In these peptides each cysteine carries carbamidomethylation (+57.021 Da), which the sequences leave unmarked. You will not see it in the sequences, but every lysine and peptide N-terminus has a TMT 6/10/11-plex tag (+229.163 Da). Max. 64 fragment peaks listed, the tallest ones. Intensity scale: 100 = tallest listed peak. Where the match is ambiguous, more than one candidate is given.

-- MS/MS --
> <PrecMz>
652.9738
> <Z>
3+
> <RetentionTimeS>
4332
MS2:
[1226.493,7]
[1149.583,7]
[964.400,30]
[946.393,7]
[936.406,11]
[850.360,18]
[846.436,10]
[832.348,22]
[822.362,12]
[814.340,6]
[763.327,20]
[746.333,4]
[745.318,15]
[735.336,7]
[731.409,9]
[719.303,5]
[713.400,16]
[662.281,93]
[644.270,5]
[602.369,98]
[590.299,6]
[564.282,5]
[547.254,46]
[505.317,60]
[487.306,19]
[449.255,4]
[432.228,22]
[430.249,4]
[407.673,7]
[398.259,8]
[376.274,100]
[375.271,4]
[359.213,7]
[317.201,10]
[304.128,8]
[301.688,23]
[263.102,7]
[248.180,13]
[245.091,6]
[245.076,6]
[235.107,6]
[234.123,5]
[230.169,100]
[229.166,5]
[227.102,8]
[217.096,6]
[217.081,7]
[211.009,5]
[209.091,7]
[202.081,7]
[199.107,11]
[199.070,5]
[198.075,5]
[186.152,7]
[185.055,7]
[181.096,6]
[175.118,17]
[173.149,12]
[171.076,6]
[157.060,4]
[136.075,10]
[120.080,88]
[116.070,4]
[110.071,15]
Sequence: SDDDTSNFDEPEK (near certain, 99%)
PTMs: only the fixed ones; Formula: C76[13C]8H127N17[15N]2O34; Monoisotopic mass: 1955.9002 Da; Error: -0.3 ppm; Source protein: Citron Rho-interacting kinase (CIT, O14578); Neutral mass: 1955.900 Da; Residues the ladder does not order: none
Annotation:
imm F 120.080
int(DT-H2O) 199.070
int(EP-CO) 199.107
int(SN) 202.081
int(EP-H2O) 209.091
int(DT) 217.081
int(EP) 227.102
tag ion 230.169
int(FD-CO) 235.107
int(DE) 245.076
int(FD) 263.102
y3 2+ 301.688
b1 317.201
y1 376.274
b2 432.228
y2-H2O 487.306
y2 505.317
b3 547.254
y3 602.369
b4-H2O 644.270
b4 662.281
y4-H2O 713.400
y4 731.409
a5 735.336
b5-H2O 745.318
b5 763.327
a6 822.362
b6-H2O 832.348
y5 846.436
b6 850.360
a7 936.406
b7-H2O 946.393
b7 964.400
b9 1226.493

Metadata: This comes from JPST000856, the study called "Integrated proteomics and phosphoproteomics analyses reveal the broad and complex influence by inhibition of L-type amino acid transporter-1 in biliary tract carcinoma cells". Taxonomy: Homo sapiens. Recorded for this sample: strain: HuCCT1; material: biliary tract cancer cells; extract: whole proteome. The protease used was trypsin. The experiment used Q Exactive as its mass spectrometer.